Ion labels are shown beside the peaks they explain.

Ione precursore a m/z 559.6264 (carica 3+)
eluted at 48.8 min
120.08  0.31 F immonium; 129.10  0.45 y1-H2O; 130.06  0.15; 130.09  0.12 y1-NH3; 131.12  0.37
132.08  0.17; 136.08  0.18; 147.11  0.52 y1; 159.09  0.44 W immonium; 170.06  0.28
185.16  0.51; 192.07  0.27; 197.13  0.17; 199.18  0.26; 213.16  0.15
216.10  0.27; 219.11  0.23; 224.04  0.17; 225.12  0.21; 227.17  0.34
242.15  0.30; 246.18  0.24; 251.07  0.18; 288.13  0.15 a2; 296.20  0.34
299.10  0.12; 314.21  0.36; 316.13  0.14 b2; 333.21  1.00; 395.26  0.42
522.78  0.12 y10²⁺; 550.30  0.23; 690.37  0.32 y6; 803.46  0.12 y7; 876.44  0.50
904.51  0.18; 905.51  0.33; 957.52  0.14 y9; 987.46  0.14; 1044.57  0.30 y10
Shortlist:
1. WEAFVSGPLAETNKK, 90%
Modified residues: none
Formula: C77H117N19O23
Theoretical neutral mass: 1675.8570 Da
Intensity explained: 28%
Bond coverage: 6 of 14
Protein: Serine/threonine-protein phosphatase 6 regulatory subunit 1 (Ppp6r1, Q7TSI3)
Protein positions: 502-516
Taxon: Mus musculus
Precursor neutral mass: 1675.857 Da
Residues whose order the peaks leave open: W1-E2, A3-V5, G7-P8, A10-K14

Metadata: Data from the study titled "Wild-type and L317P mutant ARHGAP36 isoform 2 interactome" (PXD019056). Sampled organism(s): Mus musculus. The sample: strain: NIH-3T3; material: fibroblast cells; treatment: retroviral transduction of ARHGAP36-LAP; time: 24 hours after transduction; medium: DMEM with 10% calf serum; extract: LAP tandem affinity purification (anti-GFP and S-protein beads), on-bead digest. Proteins were proteolysed with trypsin.